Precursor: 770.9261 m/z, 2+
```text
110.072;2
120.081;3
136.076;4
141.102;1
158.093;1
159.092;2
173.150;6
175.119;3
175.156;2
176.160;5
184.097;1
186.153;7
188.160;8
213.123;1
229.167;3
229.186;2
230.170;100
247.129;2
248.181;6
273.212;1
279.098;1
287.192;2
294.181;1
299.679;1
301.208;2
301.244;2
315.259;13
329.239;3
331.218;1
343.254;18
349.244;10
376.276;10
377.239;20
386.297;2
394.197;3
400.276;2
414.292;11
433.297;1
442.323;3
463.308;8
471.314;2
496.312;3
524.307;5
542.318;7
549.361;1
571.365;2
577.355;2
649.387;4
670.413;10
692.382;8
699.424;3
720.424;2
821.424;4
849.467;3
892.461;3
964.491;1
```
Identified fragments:
| m/z | ion |
|---|---|
| 376.276 | y_1 +K(tmt) |
| 463.308 | y_2 +S |
| 649.387 | y_3 +W |
| 720.424 | y_4 +A |
| 849.467 | y_5 +E |
| 964.491 | y_6 +D |
| 343.254 | b_1 +(tmt)-L |
| 414.292 | b_2 +A |
| 577.355 | b_3 +Y |
| 692.382 | b_4 +D |
| 821.424 | b_5 +E |
| 892.461 | b_6 +A |
| 315.259 | a_1 |
| 386.297 | a_2 |
| 549.361 | a_3 |
| 136.076 | imm(Y) |
| 159.092 | imm(W) |
| 230.170 | whole tag |
Shortlist:
* (tmt)-LAYDEAWSK(tmt) (0.99)
Modified residues: a TMT 6/10/11-plex tag on the N-terminus and a TMT 6/10/11-plex tag on K9
Precursor neutral mass: 1539.838 Da

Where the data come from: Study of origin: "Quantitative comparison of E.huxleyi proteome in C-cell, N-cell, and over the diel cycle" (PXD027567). Organism(s): Emiliania huxleyi. Cells sonicated in SDS buffer, FASP/on-filter tryptic digest, TMT labelling, C18 desalting; nanoLC (EASY-nLC 1000, C18, 4 h gradient) on Q Exactive HF. Proteins were proteolysed with trypsin. MS instrument: Q Exactive HF | fragmentation: HCD.